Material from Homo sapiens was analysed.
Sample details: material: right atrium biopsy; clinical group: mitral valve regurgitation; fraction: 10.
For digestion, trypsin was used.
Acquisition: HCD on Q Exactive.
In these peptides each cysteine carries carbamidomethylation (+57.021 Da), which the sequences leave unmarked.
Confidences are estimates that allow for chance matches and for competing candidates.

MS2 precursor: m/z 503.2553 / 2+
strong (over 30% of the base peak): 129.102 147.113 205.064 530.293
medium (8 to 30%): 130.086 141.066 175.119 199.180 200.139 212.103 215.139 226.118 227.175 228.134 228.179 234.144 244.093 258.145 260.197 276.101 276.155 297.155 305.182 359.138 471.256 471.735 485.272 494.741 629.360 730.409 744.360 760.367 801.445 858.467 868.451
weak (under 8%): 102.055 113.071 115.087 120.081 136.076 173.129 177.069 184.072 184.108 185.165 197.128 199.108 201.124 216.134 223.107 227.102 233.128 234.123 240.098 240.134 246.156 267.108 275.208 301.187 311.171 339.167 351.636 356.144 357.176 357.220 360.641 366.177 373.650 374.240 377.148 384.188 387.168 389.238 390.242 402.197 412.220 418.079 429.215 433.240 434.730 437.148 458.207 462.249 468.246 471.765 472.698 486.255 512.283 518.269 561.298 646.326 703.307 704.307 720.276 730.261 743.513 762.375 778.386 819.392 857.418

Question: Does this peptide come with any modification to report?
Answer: Yes, modified as follows: oxidation on M1.

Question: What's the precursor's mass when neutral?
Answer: M = (m/z − 1.00728) × 2 = 1004.496 Da.

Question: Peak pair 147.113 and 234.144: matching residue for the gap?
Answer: For a gap of 87.031, the match is serine (S), with residue mass 87.032.

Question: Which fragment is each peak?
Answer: y1-H2O+ (129.102), y1-NH3+ (130.086), b2-CH4SO+ (141.066), y1+ (147.113), a2+ (177.069), b2+ (205.064), b3-CH4SO+ (212.103), y2-H2O+ (216.134), y2+ (234.144), b3+ (276.101), PQA internal (297.155), y3+ (305.182), b4-H2O+ (359.138), b4+ (377.148), PQAS internal (384.188), b5-CH4SO+ (412.220), y4+ (433.240), b5-H2O+ (458.207), prec-CH4SO++ (471.256), prec-NH3++ (494.741), y5-H2O+ (512.283), y5+ (530.293), y6+ (629.360), y7+ (730.409), y8+ (801.445), y9+ (858.467)

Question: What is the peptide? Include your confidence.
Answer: M(+15.99)GATVPQASK
Confidence: confident, 99%
Also possible: none in contention

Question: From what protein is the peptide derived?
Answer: Nascent polypeptide-associated complex subunit alpha, muscle-specific form (NACA, E9PAV3), residues 1661 to 1670.

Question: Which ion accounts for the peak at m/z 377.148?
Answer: Ion b4+ is the peak at m/z 377.148: the first 4 residues (MGAT), charge 1+.

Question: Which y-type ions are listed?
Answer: y1, y2, y3, y4, y5, y6, y7, y8 and y9.